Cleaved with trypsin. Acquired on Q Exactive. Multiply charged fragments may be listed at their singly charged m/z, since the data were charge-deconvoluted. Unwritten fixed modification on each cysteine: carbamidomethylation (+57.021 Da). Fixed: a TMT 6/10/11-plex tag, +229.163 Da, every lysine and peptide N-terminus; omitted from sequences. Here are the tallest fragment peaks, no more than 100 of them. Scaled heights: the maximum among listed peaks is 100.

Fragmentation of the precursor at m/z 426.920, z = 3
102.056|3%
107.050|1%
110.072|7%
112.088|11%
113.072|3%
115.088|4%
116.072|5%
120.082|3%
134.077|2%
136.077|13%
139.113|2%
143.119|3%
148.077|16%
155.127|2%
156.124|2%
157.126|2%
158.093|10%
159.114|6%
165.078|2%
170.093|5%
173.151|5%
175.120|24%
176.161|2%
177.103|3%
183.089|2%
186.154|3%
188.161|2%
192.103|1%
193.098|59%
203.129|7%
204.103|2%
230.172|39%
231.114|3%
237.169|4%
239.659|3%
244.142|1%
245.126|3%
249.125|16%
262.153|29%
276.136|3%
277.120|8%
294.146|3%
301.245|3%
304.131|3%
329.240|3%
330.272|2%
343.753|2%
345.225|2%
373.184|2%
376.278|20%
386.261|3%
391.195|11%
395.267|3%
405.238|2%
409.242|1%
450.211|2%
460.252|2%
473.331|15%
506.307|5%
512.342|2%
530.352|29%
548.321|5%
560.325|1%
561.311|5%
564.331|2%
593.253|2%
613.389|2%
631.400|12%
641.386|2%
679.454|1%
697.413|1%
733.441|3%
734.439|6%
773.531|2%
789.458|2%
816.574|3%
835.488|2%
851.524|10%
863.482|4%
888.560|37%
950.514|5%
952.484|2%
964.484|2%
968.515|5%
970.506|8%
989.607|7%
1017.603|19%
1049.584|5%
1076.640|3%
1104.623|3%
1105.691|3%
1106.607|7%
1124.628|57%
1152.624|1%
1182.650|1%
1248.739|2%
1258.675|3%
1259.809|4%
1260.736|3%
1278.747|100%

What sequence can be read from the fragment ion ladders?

The precursor, m/z 426.920 with charge state 3+, has neutral mass 1277.738 Da.

Take water plus a proton (19.018) as the start and read the y series from the C-terminus:
y1 175.120: +156.102 = R
y2 262.153: +87.033 = S
y3 391.195: +129.042 = E
y5 593.253: +202.058 = possibly A + M, or D + S
y6 950.514: +357.261 = K(+229.16)
What is left from the last y ion to MH+: 328.23 = V with the terminal +229.16

Starting from a proton (1.007), the b series reads from the N-terminus:
b1 329.240: +328.233 = V with the terminal +229.16
b3 773.531: +444.291 = possibly K(+229.16) + S
b4 888.560: +115.029 = D
b5 1017.603: +129.043 = E
From: last b ion; to: whole peptide (MH+ - H2O); difference: 243.13 = possibly R + S

b 773.531 plus y 593.253 differs from the neutral mass plus two protons by 87.03 = S

It matches VKSDESR, which is 1277.735 Da by calculation.

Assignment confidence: very high, 99%
Peaks accounted for:
mz,ion
175.120,y1
262.153,y2
391.195,y3
593.253,y5
950.514,y6
329.240,b1
343.753,b2++
773.531,b3
888.560,b4
1017.603,b5
158.093,y1-NH3
244.142,y2-H2O
245.126,y2-NH3
373.184,y3-H2O
301.245,a1
989.607,a5
1278.747,precursor
102.056,imm E
112.088,imm R-NH3
230.172,intact tag